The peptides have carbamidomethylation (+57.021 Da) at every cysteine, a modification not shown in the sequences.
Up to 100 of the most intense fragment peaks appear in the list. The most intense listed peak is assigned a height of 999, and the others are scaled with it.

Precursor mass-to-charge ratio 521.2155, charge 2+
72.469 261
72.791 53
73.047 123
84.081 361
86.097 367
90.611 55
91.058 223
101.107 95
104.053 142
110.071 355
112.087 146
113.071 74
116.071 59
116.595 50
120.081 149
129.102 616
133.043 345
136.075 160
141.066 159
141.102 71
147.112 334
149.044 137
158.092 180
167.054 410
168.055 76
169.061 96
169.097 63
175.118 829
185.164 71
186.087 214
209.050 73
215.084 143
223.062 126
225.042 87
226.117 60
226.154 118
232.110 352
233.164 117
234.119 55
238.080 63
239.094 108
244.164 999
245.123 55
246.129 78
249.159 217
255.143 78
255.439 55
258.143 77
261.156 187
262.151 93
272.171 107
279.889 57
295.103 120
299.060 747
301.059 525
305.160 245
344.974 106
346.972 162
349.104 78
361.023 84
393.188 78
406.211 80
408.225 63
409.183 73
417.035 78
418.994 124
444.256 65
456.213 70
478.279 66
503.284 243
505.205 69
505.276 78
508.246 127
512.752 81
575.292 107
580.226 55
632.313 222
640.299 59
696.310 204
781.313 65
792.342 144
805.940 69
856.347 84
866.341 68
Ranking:
1. ANCGMVM(ox)SR	75%
2. ANCGM(ox)VMSR	15%
Positional isomers that this scan does not fully resolve.
Protein: Uncharacterized protein (NITMOv2_4834, A0A0K2GKQ2)
Location: 694-702
Measured neutral mass: 1040.416 Da
Peak labels under the best match:
104.053 → immonium M
112.087 → immonium R-NH3
133.043 → immonium C(cam)
158.092 → a2
169.061 → b2-NH3
175.118 → y1
186.087 → b2
245.123 → y2-NH3
262.151 → y2
409.183 → y3
444.256 → y4-CH4SO
508.246 → y4
575.292 → y5-CH4SO
632.313 → y6-CH4SO
696.310 → y6
792.342 → y7-CH4SO
856.347 → y7

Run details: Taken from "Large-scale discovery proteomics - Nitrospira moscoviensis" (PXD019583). Sample organism: Nitrospira moscoviensis. Conditions of this sample: run type: fraction series; strain: M-1; genome: NZ_CP011801.1; material: cells; medium: NOB mineral salts medium with nitrite; setting: membrane bioreactor, steady state; extract: soluble protein fraction, high pH reversed-phase fractionated; fraction: high pH fraction 3. Proteins were cut into peptides with trypsin. MS used: Q Exactive.